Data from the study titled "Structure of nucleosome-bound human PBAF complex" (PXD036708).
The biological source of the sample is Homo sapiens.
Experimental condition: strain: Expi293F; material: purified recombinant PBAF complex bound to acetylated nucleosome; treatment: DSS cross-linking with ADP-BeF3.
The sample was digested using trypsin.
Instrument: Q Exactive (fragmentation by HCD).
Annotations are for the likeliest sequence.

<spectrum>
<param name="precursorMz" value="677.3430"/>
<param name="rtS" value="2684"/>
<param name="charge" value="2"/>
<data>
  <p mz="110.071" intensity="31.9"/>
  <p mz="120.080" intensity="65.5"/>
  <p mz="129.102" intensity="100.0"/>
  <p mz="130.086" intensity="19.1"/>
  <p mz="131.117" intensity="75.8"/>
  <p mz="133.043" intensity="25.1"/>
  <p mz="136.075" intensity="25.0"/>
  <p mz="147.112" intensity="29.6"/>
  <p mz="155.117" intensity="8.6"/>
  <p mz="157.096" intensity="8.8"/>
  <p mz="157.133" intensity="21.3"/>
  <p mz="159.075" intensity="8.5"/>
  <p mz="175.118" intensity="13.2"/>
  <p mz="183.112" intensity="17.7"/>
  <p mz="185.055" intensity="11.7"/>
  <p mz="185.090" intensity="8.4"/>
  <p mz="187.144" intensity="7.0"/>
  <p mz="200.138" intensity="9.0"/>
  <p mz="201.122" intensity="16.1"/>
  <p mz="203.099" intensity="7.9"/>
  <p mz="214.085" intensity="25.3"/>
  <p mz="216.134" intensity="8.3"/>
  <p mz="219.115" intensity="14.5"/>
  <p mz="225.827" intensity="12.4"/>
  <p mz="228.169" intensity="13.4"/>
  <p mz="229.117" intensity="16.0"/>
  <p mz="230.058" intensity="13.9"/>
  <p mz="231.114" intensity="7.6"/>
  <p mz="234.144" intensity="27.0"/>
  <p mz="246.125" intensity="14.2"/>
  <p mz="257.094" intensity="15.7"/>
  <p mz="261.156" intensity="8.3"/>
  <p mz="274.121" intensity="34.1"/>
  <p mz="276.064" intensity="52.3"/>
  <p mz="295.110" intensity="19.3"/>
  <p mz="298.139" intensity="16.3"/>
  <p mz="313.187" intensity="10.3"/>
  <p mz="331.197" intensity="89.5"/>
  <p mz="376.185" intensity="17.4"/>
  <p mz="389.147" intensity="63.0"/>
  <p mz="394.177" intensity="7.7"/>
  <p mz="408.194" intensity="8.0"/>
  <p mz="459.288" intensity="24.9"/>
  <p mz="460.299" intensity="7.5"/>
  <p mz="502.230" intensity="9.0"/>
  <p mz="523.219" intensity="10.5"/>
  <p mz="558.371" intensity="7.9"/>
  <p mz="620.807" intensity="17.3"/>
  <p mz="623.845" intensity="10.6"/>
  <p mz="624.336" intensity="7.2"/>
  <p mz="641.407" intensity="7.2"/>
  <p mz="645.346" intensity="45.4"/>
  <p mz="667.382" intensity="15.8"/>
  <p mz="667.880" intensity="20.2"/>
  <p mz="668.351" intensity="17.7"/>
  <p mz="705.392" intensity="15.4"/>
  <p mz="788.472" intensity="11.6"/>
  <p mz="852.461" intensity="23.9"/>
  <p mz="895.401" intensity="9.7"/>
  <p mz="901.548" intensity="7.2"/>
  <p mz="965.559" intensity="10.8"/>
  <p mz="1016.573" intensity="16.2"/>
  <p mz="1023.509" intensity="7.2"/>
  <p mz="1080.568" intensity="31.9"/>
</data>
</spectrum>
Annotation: 147.11 [y_1], 234.14 [y_2], 331.20 [y_3], 459.29 [y_4], 705.39 [y_6], 852.46 [y_7], 1080.57 [y_9], 620.81 [y_10^2+], 274.12 [b_2], 389.15 [b_3], 502.23 [b_4], 895.40 [b_7], 129.10 [y_1-H2O], 130.09 [y_1-NH3], 216.13 [y_2-H2O], 313.19 [y_3-H2O], 901.55 [y_8-CH4SO], 1016.57 [y_9-CH4SO], 246.13 [a_2], 645.35 [precursor-CH4SO^2+], 157.10 [int. PS-CO], 185.09 [int. PS], 201.12 [int. DL-CO], 228.17 [int. VK], 229.12 [int. DL], 261.16 [int. LF], 276.06 [int. C[+57.0215]D], 295.11 [int. FM[+15.9949]], 376.19 [int. DLF], 394.18 [int. FM[+15.9949]V], 408.19 [int. LFM[+15.9949]], 523.22 [int. DLFM[+15.9949]], 120.08 [F immonium], 133.04 [C(cam) immonium]
Interpretation: LC[+57.0215]DLFM[+15.9949]VKPSK
Certainty: 99%
Explained intensity: 65%; Backbone bonds with an ion: 9 of 10; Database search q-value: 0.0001; Taxon: Homo sapiens; Observed mass: 1352.671 Da; Order taken from the database: M6-V7